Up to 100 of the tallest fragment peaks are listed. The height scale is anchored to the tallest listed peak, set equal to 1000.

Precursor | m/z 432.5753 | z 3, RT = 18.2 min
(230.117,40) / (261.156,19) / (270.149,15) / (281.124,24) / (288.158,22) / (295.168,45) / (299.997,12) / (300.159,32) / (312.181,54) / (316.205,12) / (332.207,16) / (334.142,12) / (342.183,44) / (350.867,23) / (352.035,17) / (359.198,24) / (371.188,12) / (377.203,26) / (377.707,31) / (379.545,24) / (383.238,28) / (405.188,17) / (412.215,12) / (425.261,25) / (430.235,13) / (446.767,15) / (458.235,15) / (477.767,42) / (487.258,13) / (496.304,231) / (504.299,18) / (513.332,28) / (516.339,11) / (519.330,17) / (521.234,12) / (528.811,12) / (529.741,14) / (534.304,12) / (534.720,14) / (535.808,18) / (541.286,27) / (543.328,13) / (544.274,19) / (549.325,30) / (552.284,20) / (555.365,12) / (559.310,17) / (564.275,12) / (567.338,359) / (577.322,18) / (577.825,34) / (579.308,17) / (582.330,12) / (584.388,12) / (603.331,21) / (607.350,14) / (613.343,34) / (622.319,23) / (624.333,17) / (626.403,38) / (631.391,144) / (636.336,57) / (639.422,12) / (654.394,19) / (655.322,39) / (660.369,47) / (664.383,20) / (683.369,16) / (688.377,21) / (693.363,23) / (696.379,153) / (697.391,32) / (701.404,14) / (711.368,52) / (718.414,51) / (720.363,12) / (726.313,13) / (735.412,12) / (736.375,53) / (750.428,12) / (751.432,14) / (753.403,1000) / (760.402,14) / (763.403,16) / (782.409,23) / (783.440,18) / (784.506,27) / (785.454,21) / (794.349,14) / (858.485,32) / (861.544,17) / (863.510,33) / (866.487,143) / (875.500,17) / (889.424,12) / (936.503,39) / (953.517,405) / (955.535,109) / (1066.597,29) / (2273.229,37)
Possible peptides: {"AASLSIGEAAIHR": "99%"}
Mods: none; Theoretical neutral mass: 1294.6993 Da; Precursor mass error: +3.6 ppm; Intensity explained: 59%; Order not shown by the fragments: H12-R13
Peak assignments:
y2 312.181
y3 425.261
y4 496.304
y5 567.338
y6 696.379
y7 753.403
y7^2 377.203
y8 866.487
y9 953.517
y10 1066.597
y11^2 577.322
b3 230.117
b5 430.235
y7-NH3 736.375
y9-NH3 936.503
b5-H2O 412.215
b7-H2O 582.330
b8-H2O 711.368
b9-H2O 782.409
internal SLS 288.158
internal IGE 300.159

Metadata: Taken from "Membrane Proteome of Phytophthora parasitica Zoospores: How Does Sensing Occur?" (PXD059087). Sample origin: Phytophthora nicotianae. Sample details: material: zoospore flagella membrane fraction; time: zoospore stage; medium: V8 liquid medium, then 2% water agar for 7 days, zoospores released in water; extract: membrane-enriched (Mem-PER), SDS-PAGE gel band in-gel tryptic digest. Protease: trypsin. Run on timsTOF Pro.